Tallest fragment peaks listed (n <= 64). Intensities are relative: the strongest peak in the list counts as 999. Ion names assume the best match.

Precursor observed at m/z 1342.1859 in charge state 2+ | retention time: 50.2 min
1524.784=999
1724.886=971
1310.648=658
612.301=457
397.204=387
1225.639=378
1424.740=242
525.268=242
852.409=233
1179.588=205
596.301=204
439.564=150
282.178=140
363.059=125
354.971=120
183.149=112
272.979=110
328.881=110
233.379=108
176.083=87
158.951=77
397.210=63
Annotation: 1524.78 [y13], 1724.89 [y15], 1310.65 [y11], 612.30 [int. PLADSQ], 525.27 [y4], 852.41 [y7], 1179.59 [y10], 596.30 [y5], 282.18 [int. PLA], 397.21 [int. PLAD]
Sequence: AYPLADSQLSITIMDLVQQATNYK
Reliability: probable, 90%
PTMs: none
Molecular formula: C119H191N29O39S
Precursor error: -0.1 ppm
Taxon: Arabidopsis thaliana
Precursor neutral mass: 2682.357 Da
Residues the ladder does not order: A1-L9, S10-I11, T12-I13, D15-V17, T21-K24

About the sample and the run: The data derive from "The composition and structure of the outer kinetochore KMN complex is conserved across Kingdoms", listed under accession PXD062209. The sample was obtained from Arabidopsis thaliana. Arabidopsis cell cultures expressing GSrhino-tagged baits; GSrhino affinity pull-down, on-bead tryptic digestion; LC-MS/MS on Q Exactive; NSAF-based filtering against a control AP-MS dataset. Recorded for this sample: material: cell suspension culture; extract: GSrhino affinity purification, on-bead digest. Proteins were digested with trypsin. Acquired on Q Exactive.